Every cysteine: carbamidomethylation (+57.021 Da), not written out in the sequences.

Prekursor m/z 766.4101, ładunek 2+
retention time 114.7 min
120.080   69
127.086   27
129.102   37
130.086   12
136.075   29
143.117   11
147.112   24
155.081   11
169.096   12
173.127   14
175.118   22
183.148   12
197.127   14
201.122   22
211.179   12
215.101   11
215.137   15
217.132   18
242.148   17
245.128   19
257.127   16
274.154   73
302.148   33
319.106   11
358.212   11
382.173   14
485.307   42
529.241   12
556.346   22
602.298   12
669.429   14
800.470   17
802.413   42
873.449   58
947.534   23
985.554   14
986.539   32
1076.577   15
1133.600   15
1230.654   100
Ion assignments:
y11: 1230.654
a2: 274.154
imm(F): 120.080
y8: 873.449
y7: 802.413
b2: 302.148
y9: 986.539
a1: 127.086
internal SI: 201.122
y1: 175.118
internal FP: 245.128
internal FP-28: 217.132
internal IQ: 242.148
y10: 1133.600
b3-17: 382.173
internal SI-28: 173.127
b4-17: 529.241
y5: 602.298
b1: 155.081
internal PFL: 358.212
Putative peptide: [+26.0157]-QFPFLASIQNQGR
Match confidence: 80%
Competing matches: none close

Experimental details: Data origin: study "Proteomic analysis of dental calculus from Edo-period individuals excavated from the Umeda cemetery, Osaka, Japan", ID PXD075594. Organism(s): Homo sapiens. Sample conditions: material: dental calculus (archaeological). Enzyme: trypsin. These are HCD spectra acquired on Q Exactive Plus.